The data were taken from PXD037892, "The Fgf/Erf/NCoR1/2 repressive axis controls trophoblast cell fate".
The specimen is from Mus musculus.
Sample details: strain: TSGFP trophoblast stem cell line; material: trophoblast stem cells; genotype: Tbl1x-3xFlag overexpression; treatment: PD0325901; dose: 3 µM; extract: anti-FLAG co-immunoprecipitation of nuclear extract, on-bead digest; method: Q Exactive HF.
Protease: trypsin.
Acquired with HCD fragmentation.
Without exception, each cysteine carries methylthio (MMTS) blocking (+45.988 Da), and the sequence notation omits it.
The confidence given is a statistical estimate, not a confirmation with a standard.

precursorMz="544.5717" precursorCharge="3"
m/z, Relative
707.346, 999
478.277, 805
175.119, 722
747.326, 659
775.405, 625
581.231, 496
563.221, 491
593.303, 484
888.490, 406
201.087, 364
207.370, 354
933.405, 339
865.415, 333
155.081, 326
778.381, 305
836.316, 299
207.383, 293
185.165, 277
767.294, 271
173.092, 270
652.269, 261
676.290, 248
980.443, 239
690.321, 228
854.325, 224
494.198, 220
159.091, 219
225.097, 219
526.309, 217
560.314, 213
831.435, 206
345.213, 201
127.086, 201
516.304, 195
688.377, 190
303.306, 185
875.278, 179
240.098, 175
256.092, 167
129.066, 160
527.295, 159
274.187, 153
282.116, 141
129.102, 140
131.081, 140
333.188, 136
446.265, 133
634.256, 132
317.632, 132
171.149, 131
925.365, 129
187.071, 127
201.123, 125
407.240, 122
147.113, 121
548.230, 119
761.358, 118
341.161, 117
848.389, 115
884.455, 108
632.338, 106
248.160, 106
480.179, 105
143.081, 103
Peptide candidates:
  HSGPN(+0.98)SADSANDGFVR, probability 0.95
PTMs: deamidation on N5
Chemical formula: C66H98N22O27
Theoretical neutral mass: 1630.6972 Da
Mass error: -2.4 ppm
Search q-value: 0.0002
From protein: Heterogeneous nuclear ribonucleoprotein F (Hnrnpf, Q9Z2X1)
Location: 99-114
Measured neutral mass: 1630.693 Da
Order not fixed by the main ion series: H1-S2, P4-N5, G13-F14
Annotated peaks: 127.086 GP-CO internal | 155.081 GP internal | 175.119 y1 | 187.071 AD internal | 225.097 b2 | 274.187 y2 | 282.116 b3 | 317.632 b7-H2O²⁺ | 478.277 y4 | 494.198 b5 | 563.221 b6-H2O | 581.231 b6 | 593.303 y5 | 634.256 b7-H2O | 652.269 b7 | 690.321 y6-NH3 | 707.346 y6 | 761.358 y7-NH3 | 767.294 b8 | 778.381 y7 | 836.316 b9-H2O | 848.389 y8-NH3 | 854.325 b9 | 865.415 y8 | 925.365 b10 | 980.443 y9